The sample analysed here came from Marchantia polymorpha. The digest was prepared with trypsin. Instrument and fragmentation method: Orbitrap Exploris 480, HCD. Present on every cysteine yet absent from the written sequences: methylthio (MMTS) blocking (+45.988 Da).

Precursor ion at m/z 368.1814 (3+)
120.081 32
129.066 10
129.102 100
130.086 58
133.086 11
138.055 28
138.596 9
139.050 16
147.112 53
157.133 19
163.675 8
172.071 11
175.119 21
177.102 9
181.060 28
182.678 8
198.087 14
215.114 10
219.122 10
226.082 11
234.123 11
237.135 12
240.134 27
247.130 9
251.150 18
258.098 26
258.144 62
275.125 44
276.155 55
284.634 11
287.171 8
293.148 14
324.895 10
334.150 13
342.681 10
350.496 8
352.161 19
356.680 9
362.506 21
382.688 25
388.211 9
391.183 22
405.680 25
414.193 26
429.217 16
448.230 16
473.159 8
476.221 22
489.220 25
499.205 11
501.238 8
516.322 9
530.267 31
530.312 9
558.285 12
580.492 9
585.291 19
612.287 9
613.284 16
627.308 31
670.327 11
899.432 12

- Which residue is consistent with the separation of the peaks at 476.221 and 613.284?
  The step is 137.063; histidine (H) has residue mass 137.059 and matches it.

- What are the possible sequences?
  1. (-17.03)-QNLHHVDEK, high, 99%

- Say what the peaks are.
  y1-H2O = 129.102, y1-NH3 = 130.086, y1 = 147.112, a2 = 198.087, b2 = 226.082, y2-H2O = 258.144, y2 = 276.155, int. HVD = 352.161, b6^2 = 356.680, parent-NH3^3 = 362.506, y6^2 = 382.688, int. LHH = 388.211, y3 = 391.183, b7-NH3^2 = 405.680, b7^2 = 414.193, a4 = 448.230, b4 = 476.221, int. HHVD = 489.220, a5 = 585.291, b5 = 613.284, y5 = 627.308

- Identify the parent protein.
  Dof-type domain-containing protein (MARPO_0040s0134, A0A2R6X304), residues 334 to 342.

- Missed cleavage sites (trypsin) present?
  No.